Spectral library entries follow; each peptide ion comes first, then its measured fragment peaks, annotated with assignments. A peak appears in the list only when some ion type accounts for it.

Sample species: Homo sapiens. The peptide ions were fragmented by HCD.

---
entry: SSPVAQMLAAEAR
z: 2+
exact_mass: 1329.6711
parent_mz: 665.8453
mz: [1059.56,960.50,889.46,761.40,630.36,578.81,517.28,446.24,268.17,246.16,197.13,175.12,169.13,158.09]
intensity: [0.142,1.000,0.506,0.569,0.493,0.142,0.182,0.101,0.129,0.247,0.413,0.096,0.723,0.082]
annotation: ["y10","y9","y8","y7","y6","y11^2","y5","y4","internal PVA","y2","internal PV","y1","internal PV-28","y1-17"]
Conf.: high

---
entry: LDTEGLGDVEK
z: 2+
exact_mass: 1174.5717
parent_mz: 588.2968
mz: [1062.50,1044.49,947.47,846.42,828.42,717.38,660.36,547.28,522.75,498.22,490.25,465.23,375.23,330.17,312.16,288.12,286.14,276.16,258.15,231.10,229.12,217.08,213.09,203.10,201.12,189.09,187.07,147.11,130.09,129.10,102.06]
intensity: [0.373,0.123,0.518,0.300,0.122,1.000,0.163,0.480,0.095,0.055,0.072,0.065,0.182,0.117,0.129,0.087,0.056,0.138,0.119,0.203,0.612,0.100,0.080,0.238,0.554,0.068,0.064,0.293,0.140,0.149,0.106]
annotation: ["y10","y10-18","y9","y8","y8-18","y7","y6","y5","y10-18^2","b5-18","y4","y9-18^2","y3","b3","b3-18","internal TEG","internal LGD","y2","y2-18","internal TE","b2","internal DT","internal TE-18","internal TE-28","a2","internal DT-28","internal EG","y1","y1-17","y1-18","imm. E"]
Conf.: high

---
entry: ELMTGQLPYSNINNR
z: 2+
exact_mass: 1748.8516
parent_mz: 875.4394
mz: [1376.71,1275.64,1201.60,1090.57,977.49,960.47,959.47,880.43,756.37,755.38,717.37,642.29,630.34,613.30,516.29,457.21,403.21,386.18,356.16,289.16,287.14,269.13,243.13,242.15,233.10,225.12,215.14,205.10,186.09,175.12,159.08,141.07,136.08]
intensity: [0.023,0.056,0.020,0.146,1.000,0.082,0.019,0.052,0.014,0.044,0.076,0.014,0.046,0.014,0.039,0.073,0.053,0.021,0.042,0.016,0.103,0.014,0.126,0.012,0.072,0.015,0.133,0.015,0.021,0.057,0.019,0.013,0.010]
annotation: ["y12","y11","y10-17","y9","y8","y8-17","y8-18","y7","b7-17","b7-18","y6","b6-18","y5","y5-17","y4","b4-18","y3","y3-17","b3-18","y2","internal TGQ","internal TGQ-18","b2","internal QL","internal MT","b2-18","a2","internal MT-28","internal GQ","y1","internal TG","internal TG-18","imm. Y"]
Conf.: high